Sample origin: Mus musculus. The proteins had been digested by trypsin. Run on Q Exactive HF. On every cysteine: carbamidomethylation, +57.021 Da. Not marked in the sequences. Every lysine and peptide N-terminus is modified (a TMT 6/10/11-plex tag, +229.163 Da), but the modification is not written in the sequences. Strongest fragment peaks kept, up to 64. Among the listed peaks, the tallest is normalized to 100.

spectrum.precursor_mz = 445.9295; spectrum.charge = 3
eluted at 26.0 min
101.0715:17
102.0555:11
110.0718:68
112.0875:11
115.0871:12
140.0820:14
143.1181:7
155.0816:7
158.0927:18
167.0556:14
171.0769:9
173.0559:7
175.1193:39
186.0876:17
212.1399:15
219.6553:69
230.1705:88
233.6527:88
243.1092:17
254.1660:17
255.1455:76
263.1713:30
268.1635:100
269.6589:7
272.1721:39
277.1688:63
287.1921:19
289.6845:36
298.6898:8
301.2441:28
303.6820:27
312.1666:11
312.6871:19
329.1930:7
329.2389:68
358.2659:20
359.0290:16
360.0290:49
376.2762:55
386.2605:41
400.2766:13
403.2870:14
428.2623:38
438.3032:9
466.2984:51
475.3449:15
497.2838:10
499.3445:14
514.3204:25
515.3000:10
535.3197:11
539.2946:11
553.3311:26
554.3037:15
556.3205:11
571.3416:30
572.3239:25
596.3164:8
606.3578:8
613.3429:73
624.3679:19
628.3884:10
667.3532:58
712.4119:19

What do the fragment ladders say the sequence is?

The precursor at m/z 445.9295, charge 3+, has a neutral mass of 1334.767 Da.

The y ions, taken from the C-terminus, build up from water plus a proton (19.018):
y1 175.1193: +156.1015 = R
y2 272.1721: +97.0528 = P
y ion 428.2623: +156.0902 = a mass that would fit R, or G + V
y ion 556.3205: +128.0582 = Q
y ion 613.3429: +57.0224 = G
y ion 712.4119: +99.0690 = V
Difference between MH+ and the last y ion: 623.36 = a gap, not read here

b series, read from the N-terminus, starting from a proton (1.007):
b1 329.2389: +328.2316 = V with the terminal +229.16
b2 466.2984: +137.0595 = H
b3 553.3311: +87.0327 = S
b4 624.3679: +71.0368 = A

Combined: VHSAVGQ<156.0902>PR. These steps give only the mass of each gap.

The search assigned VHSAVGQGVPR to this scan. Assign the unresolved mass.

156.0902 Da is GV, whose residues add up to 156.090.
Peptide mass: 1334.762 Da (calculated).

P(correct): 99%
Fragment assignments:
b3-H2O^2: 268.1635
tag ion: 230.1705
b2^2: 233.6527
y2-NH3: 255.1455
y6: 613.3429
b1: 329.2389
immonium H: 110.0718
b3^2: 277.1688
b2: 466.2984
y1: 175.1193
y2: 272.1721
y4: 428.2623
a1: 301.2441
b4-H2O^2: 303.6820
b3: 553.3311
b10-H2O^2: 572.3239
y7: 712.4119
b4: 624.3679
b4^2: 312.6871
y1-NH3: 158.0927
internal-GQ: 186.0876
internal-GQG: 243.1092
immonium Q: 101.0715
immonium R-NH3: 112.0875
b3-H2O: 535.3197
y5: 556.3205
y5-NH3: 539.2946
a2: 438.3032
y6-NH3: 596.3164
b4-H2O: 606.3578